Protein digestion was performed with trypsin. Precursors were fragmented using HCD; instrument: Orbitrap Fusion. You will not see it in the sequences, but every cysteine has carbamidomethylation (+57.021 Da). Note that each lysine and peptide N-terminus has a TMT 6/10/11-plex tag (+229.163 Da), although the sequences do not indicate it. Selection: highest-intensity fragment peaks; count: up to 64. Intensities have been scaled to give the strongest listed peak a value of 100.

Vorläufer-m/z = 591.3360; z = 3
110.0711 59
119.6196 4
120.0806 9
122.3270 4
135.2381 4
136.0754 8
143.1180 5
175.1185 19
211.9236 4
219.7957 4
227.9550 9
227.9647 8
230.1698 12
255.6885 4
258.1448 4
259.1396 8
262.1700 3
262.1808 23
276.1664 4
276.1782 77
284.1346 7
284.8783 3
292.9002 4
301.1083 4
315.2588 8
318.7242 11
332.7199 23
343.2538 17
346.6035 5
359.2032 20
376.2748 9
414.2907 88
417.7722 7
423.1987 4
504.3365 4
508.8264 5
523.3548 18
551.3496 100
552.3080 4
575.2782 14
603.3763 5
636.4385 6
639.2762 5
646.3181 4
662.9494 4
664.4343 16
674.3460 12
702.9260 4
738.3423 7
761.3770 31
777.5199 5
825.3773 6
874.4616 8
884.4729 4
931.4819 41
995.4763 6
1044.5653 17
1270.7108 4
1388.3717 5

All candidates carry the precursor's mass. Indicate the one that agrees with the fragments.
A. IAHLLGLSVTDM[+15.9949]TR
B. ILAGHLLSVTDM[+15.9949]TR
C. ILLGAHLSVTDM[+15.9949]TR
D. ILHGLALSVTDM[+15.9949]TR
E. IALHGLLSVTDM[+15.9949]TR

A. Per candidate, the matched b and y ions number 15 for A, 8 for B, 8 for C, 8 for D and 11 for E.

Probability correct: 0.99
Ion assignments: 110.0711 (imm(H)), 175.1185 (y1), 230.1698 (intact tag), 258.1448 (int GLS), 259.1396 (y2-NH3), 276.1664 (y2), 276.1782 (b3++), 315.2588 (a1), 332.7199 (b4++), 343.2538 (b1), 359.2032 (y3-CH4SO), 414.2907 (b2), 417.7722 (b6++), 423.1987 (y3), 508.8264 (b8-H2O++), 523.3548 (a3), 551.3496 (b3), 575.2782 (y5-CH4SO), 636.4385 (a4), 639.2762 (y5), 664.4343 (b4), 674.3460 (y6-CH4SO), 738.3423 (y6), 761.3770 (y7-CH4SO), 777.5199 (b5), 825.3773 (y7), 874.4616 (y8-CH4SO), 931.4819 (y9-CH4SO), 995.4763 (y9), 1044.5653 (y10-CH4SO)